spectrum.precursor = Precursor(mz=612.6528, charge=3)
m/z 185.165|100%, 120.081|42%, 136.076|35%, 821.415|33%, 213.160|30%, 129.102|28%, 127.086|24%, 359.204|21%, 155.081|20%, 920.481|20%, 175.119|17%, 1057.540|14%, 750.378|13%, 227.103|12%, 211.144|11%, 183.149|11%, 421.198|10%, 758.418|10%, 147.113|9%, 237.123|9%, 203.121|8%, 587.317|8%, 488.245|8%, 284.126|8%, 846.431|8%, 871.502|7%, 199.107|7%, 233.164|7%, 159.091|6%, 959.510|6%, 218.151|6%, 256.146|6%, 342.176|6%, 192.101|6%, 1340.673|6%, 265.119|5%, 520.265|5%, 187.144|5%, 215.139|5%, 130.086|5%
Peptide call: VLGPEPWHVAYVEPSR
Confidence in the match: 0.99
Modifications: none
Chemical formula: C86H126N22O23
Theoretical neutral mass: 1834.9366 Da
Precursor error: -0.0 ppm
Share of listed intensity explained: 67%
Neutral mass: 1834.937 Da
Peak annotations: 175.119 = y1; 359.204 = y3; 488.245 = y4; 587.317 = y5; 750.378 = y6; 821.415 = y7; 920.481 = y8; 1057.540 = y9; 1340.673 = y11; 213.160 = b2; 342.176 = y3-NH3; 520.265 = y9-H2O 2+; 185.165 = a2; 127.086 = int. GP-CO; 155.081 = int. GP; 199.107 = int. PE-CO; 227.103 = int. PE; 284.126 = int. GPE; 421.198 = int. PWH; 136.076 = Y immonium; 159.091 = W immonium

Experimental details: Digested with trypsin. Instrument: Q Exactive HF (fragmentation by HCD).